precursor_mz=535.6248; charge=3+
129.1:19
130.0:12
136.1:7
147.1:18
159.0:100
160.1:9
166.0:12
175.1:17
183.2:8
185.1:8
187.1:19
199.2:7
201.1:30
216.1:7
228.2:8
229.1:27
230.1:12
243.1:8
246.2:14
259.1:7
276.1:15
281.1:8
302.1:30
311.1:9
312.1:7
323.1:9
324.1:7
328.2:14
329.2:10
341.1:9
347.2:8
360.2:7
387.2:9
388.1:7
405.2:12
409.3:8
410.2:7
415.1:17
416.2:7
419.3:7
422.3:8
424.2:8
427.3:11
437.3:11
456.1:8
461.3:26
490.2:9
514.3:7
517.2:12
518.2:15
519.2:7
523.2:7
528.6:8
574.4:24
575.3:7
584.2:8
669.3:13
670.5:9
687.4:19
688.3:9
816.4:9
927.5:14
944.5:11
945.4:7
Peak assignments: 147.1: y1, 246.2: y2, 347.2: y3, 461.3: y4, 574.4: y5, 687.4: y6, 816.4: y7, 944.5: y8, 187.1: b2, 302.1: b3, 415.1: b4, 514.3: b5, 129.1: y1-H2O, 228.2: y2-H2O, 229.1: y2-NH3, 927.5: y8-NH3, 159.0: a2, 387.2: a4, 575.3: y5 isotope, 688.3: y6 isotope, 945.4: y8 isotope
Assignment: SVDLVM[Oxidation]QELINTVK [very high, 99%]
Modifications: oxidation on M6 | Chemical formula: C69H121N17O24S | Calculated mass: 1603.8491 Da | Explained intensity: 49% | Bond coverage: 12 of 13 | Protein's organism: Rattus norvegicus | Precursor neutral mass: 1603.853 Da

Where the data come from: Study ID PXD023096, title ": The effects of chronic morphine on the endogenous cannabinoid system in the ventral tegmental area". The sample is from Rattus norvegicus. Recorded for this sample: strain: Sprague Dawley; material: ventral tegmental area tissue; extract: RIPA lysate, SDS-PAGE in-gel trypsin digest. Data acquired on Orbitrap Fusion Lumos. MS2 resolution: low (0.5 m/z tolerance).